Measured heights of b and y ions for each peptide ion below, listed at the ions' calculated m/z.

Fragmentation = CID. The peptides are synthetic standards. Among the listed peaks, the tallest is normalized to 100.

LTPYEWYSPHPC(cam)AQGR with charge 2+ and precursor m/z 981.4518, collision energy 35
312.192 1 b3
360.199 1 y3
431.236 1 y4
475.255 1 b4
505.235 1 y9++
591.267 2 y5
604.298 1 b5
679.807 4 y11++
686.322 1 b11++
688.320 40 y6
744.328 4 y12++
766.337 1 b12++
790.377 3 b6
801.856 1 b13++
825.378 5 y7
865.885 7 b14++
874.386 100 y14++
894.396 1 b15++
922.431 36 y8
924.910 6 y15++
953.440 6 b7
1009.463 30 y9
1040.472 3 b8
1137.525 1 b9
1172.527 16 y10
1274.584 17 b10
1358.606 12 y11
1371.637 1 b11
1487.648 2 y12
1531.667 1 b12
1602.705 1 b13
1650.712 1 y13
1730.763 1 b14
1747.765 1 y14
1787.785 1 b15
1848.812 1 y15

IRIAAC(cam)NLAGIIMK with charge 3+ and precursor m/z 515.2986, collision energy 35
147.113 1 y1
196.122 1 y3++
263.179 2 b5++
270.192 3 b2
278.153 3 y2
281.175 1 y5++
316.694 2 y6++
343.194 5 b6++
373.236 4 y7++
383.277 1 b3
391.237 9 y3
400.216 19 b7++
430.257 18 y8++
454.314 5 b4
456.758 100 b8++
492.276 52 b9++
504.321 12 y4
510.272 2 y9++
520.787 1 b10++
525.351 3 b5
545.791 3 y10++
561.343 46 y5
577.329 8 b11++
581.310 2 y11++
632.380 81 y6
685.381 6 b6
699.391 12 b13++
715.902 8 y13++
745.464 9 y7
799.424 12 b7
859.507 4 y8
912.508 1 b8
983.545 1 b9
1040.567 1 b10
1266.735 1 b12
1274.696 1 y12

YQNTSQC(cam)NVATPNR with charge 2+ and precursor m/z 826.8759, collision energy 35
289.162 1 y2
292.129 7 b2
386.209 100 y7++
386.215 100 y3
406.172 3 b3
466.224 1 y8++
487.262 72 y4
507.220 5 b4
530.254 1 y9++
558.299 66 y5
573.770 1 y10++
594.252 3 b5
624.294 1 y11++
657.368 10 y6
681.315 9 y12++
722.310 5 b6
745.344 2 y13++
771.411 10 y7
882.341 3 b7
931.441 21 y8
996.384 3 b8
1059.500 19 y9
1095.452 28 b9
1146.532 21 y10
1166.490 37 b10
1247.580 14 y11
1267.537 60 b11
1361.623 23 y12
1364.590 1 b12
1478.633 5 b13

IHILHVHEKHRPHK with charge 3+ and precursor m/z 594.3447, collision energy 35
191.116 1 y3++
239.163 1 b4++
251.150 19 b2
269.166 1 y4++
284.172 1 y2
307.692 1 b5++
337.696 1 y5++
357.227 1 b6++
364.234 10 b3
381.224 2 y3
401.743 2 y6++
425.756 1 b7++
466.265 2 y7++
477.318 2 b4
490.277 2 b8++
534.794 3 y8++
537.326 2 y4
554.325 8 b9++
584.328 4 y9++
614.377 3 b5
622.854 1 b10++
652.858 9 y10++
674.385 7 y5
700.905 10 b11++
709.400 31 y11++
713.446 3 b6
749.431 1 b12++
765.942 100 y12++
802.479 2 y6
817.961 7 b13++
834.471 3 y13++
850.505 1 b7
931.522 1 y7
979.547 1 b8
1068.581 1 y8
1107.642 1 b9
1167.649 1 y9
1400.802 1 b11

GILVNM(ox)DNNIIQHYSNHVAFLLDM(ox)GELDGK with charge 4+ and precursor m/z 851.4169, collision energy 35
284.197 34 b3
319.161 10 y3
383.176 21 y7++
383.265 21 b4
432.245 17 y4
440.689 5 y8++
497.232 13 y9++
497.308 13 b5
553.774 4 y10++
558.943 2 y15+++
561.288 3 y5
618.309 31 y6
627.308 16 y11++
644.344 9 b6
660.651 31 b17+++
662.826 5 y12++
687.995 10 y18+++
693.674 28 b18+++
712.361 9 y13++
717.353 48 b19+++
730.681 8 y19+++
759.371 10 b7
765.345 34 y7
766.376 74 b20+++
768.376 26 y20+++
780.890 90 y14++
806.070 13 y21+++
821.406 5 b14++
844.085 3 y22+++
873.413 6 b8
880.372 100 y8
881.427 41 y16++
921.944 15 b16++
929.119 24 b24+++
962.959 9 y17++
990.473 22 b17++
993.456 59 y9
1031.489 9 y18++
1040.007 6 b18++
1075.526 11 b19++
1086.185 7 b29+++
1095.518 15 y19++
1100.541 11 b10
1106.540 23 y10
1115.880 3 y29+++
1149.060 19 b20++
1152.060 16 y20++
1205.602 50 b21++
1208.602 1 y21++
1213.625 2 b11
1253.608 30 y11
1262.144 8 b22++
1265.623 4 y22++
1319.658 8 b23++
1324.645 41 y12
1380.158 4 y24++
1393.175 1 b24++
1423.714 2 y13
1560.773 2 y14

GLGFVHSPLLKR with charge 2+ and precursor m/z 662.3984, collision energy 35
228.134 3 b3
303.214 3 y2
306.169 1 b6++
349.685 1 b7++
357.237 1 y6++
375.203 7 b4
398.211 1 b8++
425.767 12 y7++
474.271 6 b5
475.301 12 y8++
511.295 1 b10++
529.382 2 y4
548.835 10 y9++
577.346 38 y10++
611.330 31 b6
626.435 44 y5
633.888 4 y11++
698.362 18 b7
713.467 70 y6
795.415 1 b8
850.526 100 y7
908.499 2 b9
949.594 25 y8
1021.583 7 b10
1096.663 2 y9
1149.678 12 b11
1153.684 3 y10

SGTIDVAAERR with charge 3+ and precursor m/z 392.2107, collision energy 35
145.061 6 b2
166.114 9 y2++
175.119 2 y1
246.108 6 b3
266.154 2 y4++
301.672 3 y5++
331.220 2 y2
351.206 18 y6++
359.193 1 b4
408.720 83 y7++
460.263 1 y3
465.262 100 y8++
474.219 2 b5
500.757 1 b10++
515.786 57 y9++
531.300 1 y4
544.296 20 y10++
573.288 1 b6
602.337 1 y5
644.325 1 b7
701.405 1 y6
816.432 1 y7
844.405 1 b9

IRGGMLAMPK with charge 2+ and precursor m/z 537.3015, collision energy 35
244.166 32 y2
258.142 1 b5++
270.192 2 b2
280.167 1 y5++
327.214 1 b3
350.202 1 b7++
374.198 1 y7++
375.206 6 y3
384.235 1 b4
415.722 2 b8++
446.243 2 y4
480.760 3 y9++
515.276 6 b5
559.327 5 y5
628.360 5 b6
690.368 1 y6
699.397 20 b7
747.389 1 y7
804.411 6 y8
830.438 100 b8
927.490 3 b9
960.512 1 y9

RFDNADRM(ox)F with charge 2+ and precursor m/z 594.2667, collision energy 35
267.127 1 b4++
302.646 1 b5++
304.177 8 b2
313.122 4 y2
360.159 1 b6++
419.204 95 b3
438.210 37 b7++
469.223 62 y3
511.727 16 b8++
516.216 1 y8++
533.247 11 b4
584.250 1 y4
604.284 5 b5
655.287 3 y5
719.311 100 b6
769.330 62 y6
875.412 4 b7
884.357 6 y7
1031.425 4 y8

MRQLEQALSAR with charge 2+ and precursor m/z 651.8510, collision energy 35
246.156 12 y2
259.158 1 y5++
288.149 31 b2
323.188 1 y6++
333.188 21 y3
393.700 1 b6++
416.207 13 b3
429.219 8 b7++
444.251 1 y8++
446.272 20 y4
485.761 7 b8++
508.280 2 y9++
517.309 38 y5
529.277 23 b9++
529.292 23 b4
586.331 17 y10++
645.368 100 y6
658.334 38 b5
774.410 59 y7
786.393 26 b6
857.430 36 b7
887.495 58 y8
970.514 63 b8
1015.553 84 y9
1057.546 21 b9
1128.583 43 b10
1171.654 1 y10

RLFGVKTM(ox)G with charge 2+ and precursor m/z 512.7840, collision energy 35
223.075 12 y2
270.192 3 b2
276.147 1 y5++
287.179 1 b5++
304.657 1 y6++
324.122 23 y3
351.227 1 b6++
378.191 1 y7++
401.750 21 b7++
417.261 5 b3
434.733 14 y8++
452.217 22 y4
474.282 6 b4
475.268 16 b8++
551.286 1 y5
573.351 45 b5
608.307 3 y6
701.446 100 b6
755.376 3 y7
802.493 14 b7
868.460 4 y8
949.529 1 b8